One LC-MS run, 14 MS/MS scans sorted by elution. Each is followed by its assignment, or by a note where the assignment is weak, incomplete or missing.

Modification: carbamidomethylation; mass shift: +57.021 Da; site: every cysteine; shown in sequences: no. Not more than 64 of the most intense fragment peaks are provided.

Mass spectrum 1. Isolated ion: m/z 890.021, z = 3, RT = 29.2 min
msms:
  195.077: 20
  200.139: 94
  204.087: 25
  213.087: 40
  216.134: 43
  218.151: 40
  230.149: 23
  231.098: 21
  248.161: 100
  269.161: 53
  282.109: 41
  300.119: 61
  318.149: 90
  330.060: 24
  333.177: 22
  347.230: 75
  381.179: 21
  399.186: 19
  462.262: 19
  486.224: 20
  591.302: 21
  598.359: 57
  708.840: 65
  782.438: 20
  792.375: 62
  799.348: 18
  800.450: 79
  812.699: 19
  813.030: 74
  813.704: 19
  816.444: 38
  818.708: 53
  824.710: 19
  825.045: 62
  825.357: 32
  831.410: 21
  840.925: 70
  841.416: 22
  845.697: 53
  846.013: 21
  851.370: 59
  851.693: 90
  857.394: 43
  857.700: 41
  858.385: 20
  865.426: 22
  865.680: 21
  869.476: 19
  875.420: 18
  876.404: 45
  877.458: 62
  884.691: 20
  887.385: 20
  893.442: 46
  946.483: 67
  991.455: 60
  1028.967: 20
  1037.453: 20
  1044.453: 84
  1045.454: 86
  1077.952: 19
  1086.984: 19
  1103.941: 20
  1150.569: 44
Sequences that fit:
1. ETS[+79.9663]VSKEDT[+79.9663]DHEEKTSNEDVTK [possible, 50%]
2. ETSVS[+79.9663]KEDT[+79.9663]DHEEKTSNEDVTK [unlikely, 20%]
3. ETS[+79.9663]VSKEDTDHEEKT[+79.9663]SNEDVTK [unlikely, 10%]
4. ET[+79.9663]SVSKEDT[+79.9663]DHEEKTSNEDVTK [unlikely, 5%]
The fragments leave the site open.
Observed mass: 2667.041 Da
Ions assigned, assuming the first: 213.087 -> b2-H2O, 230.149 -> y2-H2O, 231.098 -> b2, 248.161 -> y2, 300.119 -> b3-H3PO4, 347.230 -> y3, 399.186 -> b4-H3PO4, 462.262 -> y4, 486.224 -> b5-H3PO4, 591.302 -> y5, 708.840 -> y12^2, 792.375 -> y7, 858.385 -> b8-H3PO4, 875.420 -> y8-H2O, 876.404 -> y8-NH3, 1037.453 -> y18-H3PO4^2, 1077.952 -> y18-NH3^2, 1086.984 -> y19-H3PO4^2, 1150.569 -> y10

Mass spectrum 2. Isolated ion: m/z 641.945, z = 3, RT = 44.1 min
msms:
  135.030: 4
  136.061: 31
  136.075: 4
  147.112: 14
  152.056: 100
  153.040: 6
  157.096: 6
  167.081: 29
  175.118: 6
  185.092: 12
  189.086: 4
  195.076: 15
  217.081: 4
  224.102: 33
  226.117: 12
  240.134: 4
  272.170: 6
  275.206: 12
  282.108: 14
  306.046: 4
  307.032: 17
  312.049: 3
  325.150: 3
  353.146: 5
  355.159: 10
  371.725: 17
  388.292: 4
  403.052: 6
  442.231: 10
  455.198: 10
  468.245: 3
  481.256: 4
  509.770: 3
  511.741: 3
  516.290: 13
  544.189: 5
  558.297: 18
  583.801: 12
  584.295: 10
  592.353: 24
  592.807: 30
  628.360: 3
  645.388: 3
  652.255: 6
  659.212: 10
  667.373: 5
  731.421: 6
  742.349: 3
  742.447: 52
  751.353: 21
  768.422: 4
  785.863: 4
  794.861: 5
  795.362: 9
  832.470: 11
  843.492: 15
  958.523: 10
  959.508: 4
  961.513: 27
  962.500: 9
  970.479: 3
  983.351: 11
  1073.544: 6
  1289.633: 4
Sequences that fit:
1. ASPS[+79.9663]PDDTDDTPQELKK [likely, 65%]
2. AS[+79.9663]PSPDDTDDTPQELKK [unlikely, 35%]
The fragments leave the site open.
Observed mass: 1922.813 Da
Ions assigned, assuming the first: 147.112 -> y1, 275.206 -> y2, 325.150 -> b4-H3PO4, 355.159 -> internal PQE, 371.725 -> y6^2, 388.292 -> y3, 468.245 -> internal PQEL, 544.189 -> internal PDDTD, 628.360 -> y5-NH3, 645.388 -> y5, 652.255 -> b7-H3PO4, 659.212 -> internal PDDTDD, 742.349 -> y13-H2O^2, 742.447 -> y6, 751.353 -> y13^2, 785.863 -> y14-H3PO4^2, 843.492 -> y7, 958.523 -> y8, 983.351 -> b10-H3PO4, 1073.544 -> y9, 1289.633 -> y11

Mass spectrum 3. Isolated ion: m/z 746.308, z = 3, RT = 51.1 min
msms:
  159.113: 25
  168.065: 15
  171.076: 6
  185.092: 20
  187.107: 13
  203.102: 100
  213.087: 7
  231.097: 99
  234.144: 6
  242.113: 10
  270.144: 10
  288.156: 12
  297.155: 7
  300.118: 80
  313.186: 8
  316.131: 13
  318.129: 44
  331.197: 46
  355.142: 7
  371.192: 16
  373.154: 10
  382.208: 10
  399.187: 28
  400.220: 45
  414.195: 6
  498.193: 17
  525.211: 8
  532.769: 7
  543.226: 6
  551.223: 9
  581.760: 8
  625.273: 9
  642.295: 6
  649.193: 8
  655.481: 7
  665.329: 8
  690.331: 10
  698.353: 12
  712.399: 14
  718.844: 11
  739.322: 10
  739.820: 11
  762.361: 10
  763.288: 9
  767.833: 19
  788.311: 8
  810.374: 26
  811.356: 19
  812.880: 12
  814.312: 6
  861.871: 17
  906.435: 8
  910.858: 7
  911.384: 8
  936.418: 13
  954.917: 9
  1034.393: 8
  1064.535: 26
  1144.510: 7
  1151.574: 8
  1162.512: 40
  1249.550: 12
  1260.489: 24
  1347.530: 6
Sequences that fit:
1. TESVTSGPMSPEGS[+79.9663]PSKS[+79.9663]PSK [confident, 98%]
Observed mass: 2235.902 Da; Residues whose order the peaks leave open: T1-E2, T5-G7, P8-M9, P11-E12, G13-S14, P15-K17, S20-K21
Ions assigned: 159.113 -> internal SV-CO, 185.092 -> internal SP, 187.107 -> internal SV, 203.102 -> a2, 213.087 -> b2-H2O, 231.097 -> b2, 234.144 -> y2, 242.113 -> internal SGP, 270.144 -> internal SVT-H2O, 288.156 -> internal SVT, 300.118 -> b3-H2O, 313.186 -> y3-H2O, 316.131 -> internal PMS, 318.129 -> b3, 331.197 -> y3, 373.154 -> internal SGPM, 399.187 -> b4-H2O, 400.220 -> y4-H3PO4, 498.193 -> y4, 581.760 -> y11-H3PO4^2, 625.273 -> y12-H3PO4^2, 712.399 -> y7-H3PO4, 739.322 -> y14-H3PO4^2, 739.820 -> y14-H3PO4^2 M+1, 767.833 -> y15-H3PO4^2, 788.311 -> y14^2, 810.374 -> y7, 811.356 -> y16-H3PO4^2, 861.871 -> y17-H3PO4^2, 910.858 -> y17^2, 936.418 -> y9-H3PO4, 954.917 -> y19-H3PO4^2, 1034.393 -> y9, 1162.512 -> y11-H3PO4, 1249.550 -> y12-H3PO4, 1260.489 -> y11, 1347.530 -> y12

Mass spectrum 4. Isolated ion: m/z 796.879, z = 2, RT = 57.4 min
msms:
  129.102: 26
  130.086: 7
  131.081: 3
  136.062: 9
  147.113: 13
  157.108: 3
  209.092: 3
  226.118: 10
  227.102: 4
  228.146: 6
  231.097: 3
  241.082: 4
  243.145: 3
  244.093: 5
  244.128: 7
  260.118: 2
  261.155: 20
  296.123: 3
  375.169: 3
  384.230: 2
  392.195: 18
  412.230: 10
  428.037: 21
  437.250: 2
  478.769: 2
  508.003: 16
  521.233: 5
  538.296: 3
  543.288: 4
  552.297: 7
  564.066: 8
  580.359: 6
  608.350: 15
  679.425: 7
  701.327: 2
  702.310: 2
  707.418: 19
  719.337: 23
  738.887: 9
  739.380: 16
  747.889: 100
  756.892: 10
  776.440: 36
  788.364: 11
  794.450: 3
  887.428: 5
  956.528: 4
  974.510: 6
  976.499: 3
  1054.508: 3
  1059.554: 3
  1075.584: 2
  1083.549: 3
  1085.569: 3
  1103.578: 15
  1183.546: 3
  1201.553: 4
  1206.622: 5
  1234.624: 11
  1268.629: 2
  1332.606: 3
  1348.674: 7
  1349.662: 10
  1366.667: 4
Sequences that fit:
1. RAPSPVVS[+79.9663]PTEMNK [confident, 99%]
Observed mass: 1591.743 Da; Residues whose order the peaks leave open: R1-A2, P3-S4, P5-V6, P9-T10
Ions assigned: 129.102 -> y1-H2O, 130.086 -> y1-NH3, 147.113 -> y1, 228.146 -> b2, 231.097 -> internal TE, 243.145 -> y2-H2O, 244.128 -> y2-NH3, 261.155 -> y2, 375.169 -> y3-NH3, 392.195 -> y3, 412.230 -> b4, 437.250 -> b9-H3PO4^2, 521.233 -> y4, 552.297 -> b11-H3PO4^2, 580.359 -> a6, 608.350 -> b6, 679.425 -> a7, 701.327 -> y6-H2O, 702.310 -> y6-NH3, 707.418 -> b7, 719.337 -> y6, 747.889 -> precursor-H3PO4^2, 776.440 -> b8-H3PO4, 788.364 -> precursor-NH3^2, 887.428 -> y8-H3PO4, 1054.508 -> b10-H2O, 1083.549 -> y10-H3PO4, 1103.578 -> b11-H3PO4, 1183.546 -> b11-H2O, 1201.553 -> b11, 1234.624 -> b12-H3PO4, 1332.606 -> b12, 1348.674 -> b13-H3PO4

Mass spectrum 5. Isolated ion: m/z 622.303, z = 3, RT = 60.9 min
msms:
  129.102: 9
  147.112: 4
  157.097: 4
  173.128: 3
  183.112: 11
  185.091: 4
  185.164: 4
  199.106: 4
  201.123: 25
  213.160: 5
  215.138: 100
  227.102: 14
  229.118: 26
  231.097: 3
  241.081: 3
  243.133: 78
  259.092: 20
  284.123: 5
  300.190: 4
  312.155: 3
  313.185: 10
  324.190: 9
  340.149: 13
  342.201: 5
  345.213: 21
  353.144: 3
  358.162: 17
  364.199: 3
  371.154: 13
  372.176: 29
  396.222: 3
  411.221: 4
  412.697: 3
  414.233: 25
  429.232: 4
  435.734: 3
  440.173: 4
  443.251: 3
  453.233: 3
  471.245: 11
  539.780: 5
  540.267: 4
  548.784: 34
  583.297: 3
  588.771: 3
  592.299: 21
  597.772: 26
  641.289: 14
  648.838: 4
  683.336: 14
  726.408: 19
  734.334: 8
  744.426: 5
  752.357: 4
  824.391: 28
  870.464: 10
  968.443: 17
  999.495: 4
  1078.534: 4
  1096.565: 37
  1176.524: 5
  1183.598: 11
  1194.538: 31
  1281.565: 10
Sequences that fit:
1. IEEVLSPEGSPSKS[+79.9663]PTK [probable, 95%]
Observed mass: 1863.887 Da; Residues whose order the peaks leave open: I1-E2, P7-E8, G9-S10, P11-S14, P15-T16
Ions assigned: 129.102 -> y1-H2O, 147.112 -> y1, 157.097 -> internal SP-CO, 173.128 -> internal LS-CO, 183.112 -> internal LS-H2O, 185.091 -> internal SP, 185.164 -> internal VL-CO, 199.106 -> internal PT, 201.123 -> internal LS, 213.160 -> internal VL, 215.138 -> a2, 227.102 -> internal PE, 229.118 -> internal EV, 231.097 -> internal EE-CO, 241.081 -> internal EE-H2O, 243.133 -> b2, 259.092 -> internal EE, 284.123 -> internal PEG, 300.190 -> internal VLS, 313.185 -> internal PSK, 324.190 -> internal EVL-H2O, 340.149 -> internal EEV-H2O, 342.201 -> internal EVL, 345.213 -> y3, 358.162 -> internal EEV, 371.154 -> internal SPEG, 372.176 -> b3, 412.697 -> y7^2, 414.233 -> y4-H3PO4, 429.232 -> internal EVLS, 435.734 -> y9-H3PO4^2, 443.251 -> a4, 453.233 -> b4-H2O, 471.245 -> b4, 548.784 -> y11-H3PO4^2, 588.771 -> y11-H2O^2, 592.299 -> y12-H3PO4^2, 597.772 -> y11^2, 641.289 -> y12^2, 648.838 -> y13-H3PO4^2, 726.408 -> y7-H3PO4, 824.391 -> y7, 870.464 -> y9-H3PO4, 968.443 -> y9, 1096.565 -> y11-H3PO4, 1176.524 -> y11-H2O, 1183.598 -> y12-H3PO4, 1194.538 -> y11, 1281.565 -> y12

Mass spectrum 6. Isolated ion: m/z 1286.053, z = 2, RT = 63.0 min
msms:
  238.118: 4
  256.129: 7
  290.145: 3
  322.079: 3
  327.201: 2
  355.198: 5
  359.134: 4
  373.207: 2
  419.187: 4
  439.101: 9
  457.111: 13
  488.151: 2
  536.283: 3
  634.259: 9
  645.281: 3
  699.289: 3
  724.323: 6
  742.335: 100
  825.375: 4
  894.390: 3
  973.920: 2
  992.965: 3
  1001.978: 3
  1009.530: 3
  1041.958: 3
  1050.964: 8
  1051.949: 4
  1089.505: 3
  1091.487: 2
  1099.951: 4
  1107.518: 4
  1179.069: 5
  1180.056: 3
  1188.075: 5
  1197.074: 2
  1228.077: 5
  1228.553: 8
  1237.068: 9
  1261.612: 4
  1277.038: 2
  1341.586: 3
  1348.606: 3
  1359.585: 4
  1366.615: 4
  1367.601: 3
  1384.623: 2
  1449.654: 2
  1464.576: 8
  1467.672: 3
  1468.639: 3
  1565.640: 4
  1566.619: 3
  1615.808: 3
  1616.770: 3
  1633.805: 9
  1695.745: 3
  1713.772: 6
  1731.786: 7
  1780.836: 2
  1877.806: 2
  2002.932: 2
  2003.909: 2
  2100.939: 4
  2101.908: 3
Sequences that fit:
1. ATTVPGS[+79.9663]PSKTPEEVST[+79.9663]PPEEDR [probable, 85%]
Observed mass: 2570.091 Da; Residues whose order the peaks leave open: A1-V4, P5-S7, P8-K10, P12-T17, P19-E20, D22-R23
Ions assigned: 256.129 -> b3-H2O, 290.145 -> y2, 322.079 -> internal PGS[+79.9663], 327.201 -> internal KTP, 355.198 -> b4-H2O, 373.207 -> b4, 419.187 -> y3, 634.259 -> internal PGS[+79.9663]PSK, 645.281 -> y5, 724.323 -> y6-H2O, 742.335 -> y6, 825.375 -> y7-H3PO4, 973.920 -> y17-H3PO4^2, 1009.530 -> b11-H3PO4, 1050.964 -> y19-H3PO4^2, 1089.505 -> b11-H2O, 1099.951 -> y19^2, 1237.068 -> precursor-H3PO4^2, 1277.038 -> precursor-H2O^2, 1366.615 -> y12-H3PO4, 1464.576 -> y12, 1565.640 -> y13, 1731.786 -> b17-H3PO4, 1877.806 -> y16

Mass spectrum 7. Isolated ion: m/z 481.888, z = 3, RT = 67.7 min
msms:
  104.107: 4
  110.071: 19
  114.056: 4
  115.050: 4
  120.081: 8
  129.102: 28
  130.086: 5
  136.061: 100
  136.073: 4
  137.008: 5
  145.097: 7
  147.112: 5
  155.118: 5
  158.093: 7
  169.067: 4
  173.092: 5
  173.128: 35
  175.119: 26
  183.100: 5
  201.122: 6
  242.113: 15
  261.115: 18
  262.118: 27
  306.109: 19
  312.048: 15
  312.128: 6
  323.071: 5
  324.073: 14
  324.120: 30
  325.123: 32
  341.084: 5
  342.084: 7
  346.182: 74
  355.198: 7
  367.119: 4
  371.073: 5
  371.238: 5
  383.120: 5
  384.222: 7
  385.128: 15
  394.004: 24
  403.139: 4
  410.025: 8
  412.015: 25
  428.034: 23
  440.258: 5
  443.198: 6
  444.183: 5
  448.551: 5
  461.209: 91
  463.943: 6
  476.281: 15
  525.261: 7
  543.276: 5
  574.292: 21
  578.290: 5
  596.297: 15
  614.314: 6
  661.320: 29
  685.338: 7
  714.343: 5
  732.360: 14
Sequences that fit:
1. TAS[+79.9663]LTSAASIDGNR [possible, 60%]
2. TASLTS[+79.9663]AASIDGNR [unlikely, 20%]
3. TASLT[+79.9663]SAASIDGNR [unlikely, 10%]
4. T[+79.9663]ASLTSAASIDGNR [unlikely, 5%]
The fragments leave the site open.
Observed mass: 1442.642 Da
Ions assigned, assuming the first: 145.097 -> a2, 158.093 -> y1-NH3, 173.092 -> b2, 175.119 -> y1, 242.113 -> b3-H3PO4, 346.182 -> y3, 355.198 -> b4-H3PO4, 443.198 -> y4-H2O, 444.183 -> y4-NH3, 461.209 -> y4, 543.276 -> b6-H3PO4, 574.292 -> y5, 614.314 -> b7-H3PO4, 661.320 -> y6, 732.360 -> y7

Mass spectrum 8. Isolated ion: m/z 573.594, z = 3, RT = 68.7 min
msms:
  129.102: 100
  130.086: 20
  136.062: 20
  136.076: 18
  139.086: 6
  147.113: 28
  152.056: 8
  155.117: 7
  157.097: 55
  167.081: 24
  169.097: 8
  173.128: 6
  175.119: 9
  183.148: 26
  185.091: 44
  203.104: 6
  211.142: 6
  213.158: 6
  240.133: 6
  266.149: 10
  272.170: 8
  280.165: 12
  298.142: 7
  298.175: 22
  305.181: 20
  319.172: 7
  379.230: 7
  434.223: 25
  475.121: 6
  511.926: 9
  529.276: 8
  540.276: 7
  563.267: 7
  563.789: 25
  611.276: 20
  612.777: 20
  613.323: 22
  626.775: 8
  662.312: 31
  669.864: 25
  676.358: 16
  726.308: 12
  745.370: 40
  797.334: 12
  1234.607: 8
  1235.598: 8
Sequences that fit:
1. SPLVS[+79.9663]PSKS[+79.9663]LEEGTK [probable, 90%]
2. SPLVS[+79.9663]PS[+79.9663]KSLEEGTK [unlikely, 10%]
The fragments leave the site open.
Observed mass: 1717.760 Da; Residues whose order the peaks leave open: S1-P2, V4-L10, G13-T14
Ions assigned, assuming the first: 129.102 -> y1-H2O, 130.086 -> y1-NH3, 147.113 -> y1, 157.097 -> a2, 167.081 -> b2-H2O, 183.148 -> internal PL-CO, 185.091 -> b2, 211.142 -> internal PL, 213.158 -> internal LV, 280.165 -> b3-H2O, 298.175 -> b3, 305.181 -> y3, 379.230 -> b4-H2O, 434.223 -> y4, 529.276 -> y10-H3PO4^2, 563.267 -> y5, 612.777 -> y11-H3PO4^2, 662.312 -> y12-H3PO4^2, 745.370 -> y7-H3PO4

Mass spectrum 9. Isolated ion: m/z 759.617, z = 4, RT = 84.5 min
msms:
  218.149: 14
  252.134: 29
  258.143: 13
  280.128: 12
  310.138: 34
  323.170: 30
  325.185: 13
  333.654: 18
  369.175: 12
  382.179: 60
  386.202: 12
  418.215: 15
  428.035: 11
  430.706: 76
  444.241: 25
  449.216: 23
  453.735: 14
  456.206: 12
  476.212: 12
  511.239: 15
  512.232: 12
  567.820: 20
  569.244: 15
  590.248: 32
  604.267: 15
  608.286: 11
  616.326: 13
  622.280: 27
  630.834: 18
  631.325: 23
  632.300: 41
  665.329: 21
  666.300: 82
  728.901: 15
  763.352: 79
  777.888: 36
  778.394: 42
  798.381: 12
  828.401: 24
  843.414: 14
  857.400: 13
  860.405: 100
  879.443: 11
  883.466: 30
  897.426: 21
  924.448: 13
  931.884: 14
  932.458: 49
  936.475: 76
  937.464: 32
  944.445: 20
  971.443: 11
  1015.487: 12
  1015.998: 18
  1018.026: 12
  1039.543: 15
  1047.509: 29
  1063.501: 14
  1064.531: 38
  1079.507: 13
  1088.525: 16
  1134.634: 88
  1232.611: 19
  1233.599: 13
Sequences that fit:
1. RRATLGPT[+79.9663]PTTPPQPPDPSQPPPGPMQH [likely, 70%]
2. RRATLGPTPTT[+79.9663]PPQPPDPSQPPPGPMQH [unlikely, 5%]
3. RRAT[+79.9663]LGPTPTTPPQPPDPSQPPPGPMQH [unlikely, 5%]
4. RRATLGPTPT[+79.9663]TPPQPPDPSQPPPGPMQH [unlikely, 5%]
The fragments leave the site open.
Observed mass: 3034.439 Da
Ions assigned, assuming the first: 252.134 -> internal PPG, 310.138 -> internal PPD, 323.170 -> internal PPQ, 333.654 -> y6^2, 382.179 -> y7^2, 430.706 -> y8^2, 512.232 -> y4, 567.820 -> b11-H3PO4^2, 569.244 -> y5, 608.286 -> internal PPGPMQ, 622.280 -> internal PPDPSQ, 632.300 -> internal PPQPPD, 665.329 -> b12^2, 666.300 -> y6, 728.901 -> b14-H3PO4^2, 763.352 -> y7, 777.888 -> b14^2, 778.394 -> b14^2 M+1, 860.405 -> y8, 883.466 -> b17-H3PO4^2, 932.458 -> b17^2, 971.443 -> y9-NH3, 1015.487 -> b19-H2O^2, 1039.543 -> b20-H3PO4^2, 1088.525 -> b20^2, 1134.634 -> b11-H3PO4, 1232.611 -> b11

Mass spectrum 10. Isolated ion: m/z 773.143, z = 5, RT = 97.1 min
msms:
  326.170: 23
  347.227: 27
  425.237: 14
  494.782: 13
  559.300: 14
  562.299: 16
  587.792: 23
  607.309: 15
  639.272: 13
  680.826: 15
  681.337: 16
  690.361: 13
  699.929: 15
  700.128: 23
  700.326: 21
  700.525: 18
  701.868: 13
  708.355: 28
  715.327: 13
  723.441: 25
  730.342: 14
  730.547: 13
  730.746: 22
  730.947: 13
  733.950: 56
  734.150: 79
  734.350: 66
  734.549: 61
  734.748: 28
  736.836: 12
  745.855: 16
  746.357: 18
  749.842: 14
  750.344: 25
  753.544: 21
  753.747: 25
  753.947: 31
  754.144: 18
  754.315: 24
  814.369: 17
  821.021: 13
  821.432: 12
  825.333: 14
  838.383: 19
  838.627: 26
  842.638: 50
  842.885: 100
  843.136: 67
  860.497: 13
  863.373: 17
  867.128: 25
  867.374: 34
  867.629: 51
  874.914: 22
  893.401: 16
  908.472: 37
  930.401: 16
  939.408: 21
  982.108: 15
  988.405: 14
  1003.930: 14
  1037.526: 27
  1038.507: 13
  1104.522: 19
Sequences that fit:
1. VAKPDLVHQEAVDKEESYES[+79.9663]S[+79.9663]GEHESLTMESLK [unlikely, 30%]
2. VAKPDLVHQEAVDKEES[+79.9663]YESS[+79.9663]GEHESLTMESLK [unlikely, 25%]
3. VAKPDLVHQEAVDKEESY[+79.9663]ESS[+79.9663]GEHESLTMESLK [unlikely, 15%]
4. VAKPDLVHQEAVDKEES[+79.9663]YES[+79.9663]SGEHESLTMESLK [unlikely, 10%]
The fragments leave the site open.
Observed mass: 3860.679 Da
Ions assigned, assuming the first: 326.170 -> internal PDL, 347.227 -> y3, 425.237 -> internal PDLV, 494.782 -> b9^2, 559.300 -> b10^2, 562.299 -> internal PDLVH, 587.792 -> y10^2, 607.309 -> y5, 680.826 -> y12^2, 701.868 -> b13^2, 708.355 -> y6, 715.327 -> y13-H3PO4^2, 723.441 -> b7, 753.544 -> precursor-H3PO4^5, 753.747 -> precursor-H3PO4^5 M+1, 753.947 -> precursor-H3PO4^5 M+2, 754.144 -> precursor-H3PO4^5 M+3, 821.432 -> y7, 860.497 -> b8, 908.472 -> y8, 988.405 -> y17-H3PO4^2, 1037.526 -> y9

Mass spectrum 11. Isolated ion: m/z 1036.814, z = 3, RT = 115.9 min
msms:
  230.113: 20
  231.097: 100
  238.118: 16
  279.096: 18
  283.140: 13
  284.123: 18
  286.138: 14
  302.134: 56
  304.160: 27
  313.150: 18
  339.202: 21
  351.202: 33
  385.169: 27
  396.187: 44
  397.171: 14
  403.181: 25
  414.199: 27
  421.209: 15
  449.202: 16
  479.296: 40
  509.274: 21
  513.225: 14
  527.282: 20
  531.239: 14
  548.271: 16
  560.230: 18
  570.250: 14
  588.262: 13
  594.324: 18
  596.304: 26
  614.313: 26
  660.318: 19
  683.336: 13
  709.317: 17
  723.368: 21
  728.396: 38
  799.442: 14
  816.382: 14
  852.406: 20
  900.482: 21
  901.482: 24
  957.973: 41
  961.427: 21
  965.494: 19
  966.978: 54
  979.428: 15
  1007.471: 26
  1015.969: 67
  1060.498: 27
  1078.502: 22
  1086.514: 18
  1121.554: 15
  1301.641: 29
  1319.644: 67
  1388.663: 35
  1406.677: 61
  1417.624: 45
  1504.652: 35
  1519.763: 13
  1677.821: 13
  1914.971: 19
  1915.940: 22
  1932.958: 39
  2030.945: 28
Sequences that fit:
1. TEATQGLDYVPSAGTISPTSS[+79.9663]LEEDKGFK [possible, 55%]
2. TEATQGLDYVPSAGTISPTS[+79.9663]SLEEDKGFK [possible, 40%]
3. TEATQGLDYVPSAGTISPT[+79.9663]SSLEEDKGFK [unlikely, 5%]
The fragments leave the site open.
Observed mass: 3107.420 Da
Ions assigned, assuming the first: 230.113 -> internal TQ, 231.097 -> b2, 279.096 -> internal DY, 284.123 -> b3-H2O, 286.138 -> internal GLD, 302.134 -> b3, 313.150 -> internal PSAG, 351.202 -> y3, 385.169 -> b4-H2O, 403.181 -> b4, 414.199 -> internal QGLD, 449.202 -> internal GLDY, 479.296 -> y4, 513.225 -> b5-H2O, 527.282 -> internal PSAGTI, 531.239 -> b5, 570.250 -> b6-H2O, 588.262 -> b6, 594.324 -> y5, 683.336 -> b7-H2O, 709.317 -> y12^2, 723.368 -> y6, 852.406 -> y7, 961.427 -> b9-H2O, 965.494 -> y8, 966.978 -> y19-H3PO4^2, 979.428 -> b9, 1015.969 -> y19^2, 1060.498 -> b10-H2O, 1078.502 -> b10, 1121.554 -> y10-H3PO4, 1319.644 -> y12-H3PO4, 1406.677 -> y13-H3PO4, 1417.624 -> y12, 1504.652 -> y13, 1519.763 -> y14-H3PO4, 1677.821 -> y16-H3PO4, 1932.958 -> y19-H3PO4, 2030.945 -> y19

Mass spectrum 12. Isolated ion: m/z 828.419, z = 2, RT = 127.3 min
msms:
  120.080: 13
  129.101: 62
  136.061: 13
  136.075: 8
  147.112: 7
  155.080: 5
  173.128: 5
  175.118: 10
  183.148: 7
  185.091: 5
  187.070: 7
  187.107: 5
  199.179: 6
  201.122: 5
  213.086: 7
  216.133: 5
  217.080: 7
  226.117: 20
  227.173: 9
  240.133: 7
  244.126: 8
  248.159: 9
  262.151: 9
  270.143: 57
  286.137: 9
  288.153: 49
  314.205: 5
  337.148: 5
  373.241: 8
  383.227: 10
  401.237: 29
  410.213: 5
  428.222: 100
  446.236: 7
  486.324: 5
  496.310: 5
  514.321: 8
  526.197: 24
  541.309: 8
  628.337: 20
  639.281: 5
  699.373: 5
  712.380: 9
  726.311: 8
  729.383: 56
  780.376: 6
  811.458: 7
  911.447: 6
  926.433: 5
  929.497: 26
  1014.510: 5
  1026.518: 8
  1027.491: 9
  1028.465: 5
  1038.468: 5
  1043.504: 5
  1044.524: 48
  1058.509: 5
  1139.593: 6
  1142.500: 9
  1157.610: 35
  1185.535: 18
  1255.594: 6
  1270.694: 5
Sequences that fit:
1. SSLLLDTVTSIPS[+79.9663]SR [likely, 80%]
2. SSLLLDTVTSIPSS[+79.9663]R [unlikely, 15%]
The fragments leave the site open.
Observed mass: 1654.823 Da
Ions assigned, assuming the first: 173.128 -> internal SL-CO, 175.118 -> y1, 199.179 -> internal LL-CO, 201.122 -> internal SL, 217.080 -> internal DT, 227.173 -> internal LL, 262.151 -> y2, 270.143 -> b3-H2O, 288.153 -> b3, 314.205 -> internal SLL, 373.241 -> a4, 383.227 -> b4-H2O, 401.237 -> b4, 428.222 -> y4-H3PO4, 486.324 -> a5, 496.310 -> b5-H2O, 514.321 -> b5, 526.197 -> y4, 541.309 -> y5-H3PO4, 628.337 -> y6-H3PO4, 639.281 -> y5, 712.380 -> b7-H2O, 726.311 -> y6, 729.383 -> y7-H3PO4, 811.458 -> b8-H2O, 926.433 -> y8, 929.497 -> y9-H3PO4, 1027.491 -> y9, 1044.524 -> y10-H3PO4, 1142.500 -> y10, 1157.610 -> y11-H3PO4, 1255.594 -> y11, 1270.694 -> y12-H3PO4

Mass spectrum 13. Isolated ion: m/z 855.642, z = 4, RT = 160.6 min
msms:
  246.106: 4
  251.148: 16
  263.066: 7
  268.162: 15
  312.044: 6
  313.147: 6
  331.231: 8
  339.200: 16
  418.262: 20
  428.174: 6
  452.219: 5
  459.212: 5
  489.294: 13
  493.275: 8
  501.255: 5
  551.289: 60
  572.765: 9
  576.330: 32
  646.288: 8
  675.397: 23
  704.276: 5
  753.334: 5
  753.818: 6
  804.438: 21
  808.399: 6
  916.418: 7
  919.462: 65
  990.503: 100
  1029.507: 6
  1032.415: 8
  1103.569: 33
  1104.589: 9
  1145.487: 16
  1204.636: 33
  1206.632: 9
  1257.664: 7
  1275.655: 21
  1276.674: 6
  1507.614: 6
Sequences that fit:
1. HLSNVSS[+79.9663]TGS[+79.9663]IDM[+15.9949]VDSPQLATLADEVSASLAK [unlikely, 25%]
2. HLSNVS[+79.9663]STGS[+79.9663]IDM[+15.9949]VDSPQLATLADEVSASLAK [unlikely, 20%]
3. HLSNVS[+79.9663]S[+79.9663]TGSIDM[+15.9949]VDSPQLATLADEVSASLAK [unlikely, 15%]
4. HLSNVSST[+79.9663]GS[+79.9663]IDM[+15.9949]VDSPQLATLADEVSASLAK [unlikely, 10%]
The fragments leave the site open.
Observed mass: 3418.539 Da
Ions assigned, assuming the first: 246.106 -> internal SAS, 251.148 -> b2, 263.066 -> internal DM[+15.9949], 313.147 -> internal SPQ, 331.231 -> y3, 339.200 -> internal PQL, 418.262 -> y4, 428.174 -> internal DSPQ, 452.219 -> b4, 489.294 -> y5, 551.289 -> b5, 576.330 -> y6, 675.397 -> y7, 704.276 -> b13-H3PO4^2, 753.818 -> b14-H3PO4^2, 804.438 -> y8, 919.462 -> y9, 990.503 -> y10, 1032.415 -> b10-H3PO4, 1103.569 -> y11, 1145.487 -> b11-H3PO4, 1204.636 -> y12, 1257.664 -> y13-H2O, 1275.655 -> y13

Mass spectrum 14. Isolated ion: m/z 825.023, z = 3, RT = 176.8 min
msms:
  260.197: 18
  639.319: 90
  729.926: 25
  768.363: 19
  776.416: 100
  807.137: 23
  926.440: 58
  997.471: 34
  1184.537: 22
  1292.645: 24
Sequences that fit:
1. TAACHTSSS[+79.9663]PPIDAASAEPYGFR [unlikely, 35%]
2. TAACHTSS[+79.9663]SPPIDAASAEPYGFR [unlikely, 10%]
3. TAACHTS[+79.9663]SSPPIDAASAEPYGFR [unlikely, 5%]
The fragments leave the site open.
Observed mass: 2472.047 Da
Ions assigned, assuming the first: 639.319 -> y5, 768.363 -> y6, 926.440 -> y8, 997.471 -> y9

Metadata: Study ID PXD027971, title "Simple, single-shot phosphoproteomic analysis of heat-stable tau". Species listed for the study: Macaca mulatta and Rattus norvegicus. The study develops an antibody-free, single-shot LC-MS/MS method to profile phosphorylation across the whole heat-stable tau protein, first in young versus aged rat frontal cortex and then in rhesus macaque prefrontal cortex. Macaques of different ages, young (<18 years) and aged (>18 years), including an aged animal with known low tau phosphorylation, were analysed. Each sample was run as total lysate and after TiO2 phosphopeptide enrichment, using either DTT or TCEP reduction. Conditions of this sample: material: dorsolateral prefrontal cortex; time: 7 years of age; age group: young; extract: heat-stable fraction, TiO2 phosphopeptide enrichment. The proteins had been digested by trypsin. Recorded on Q Exactive.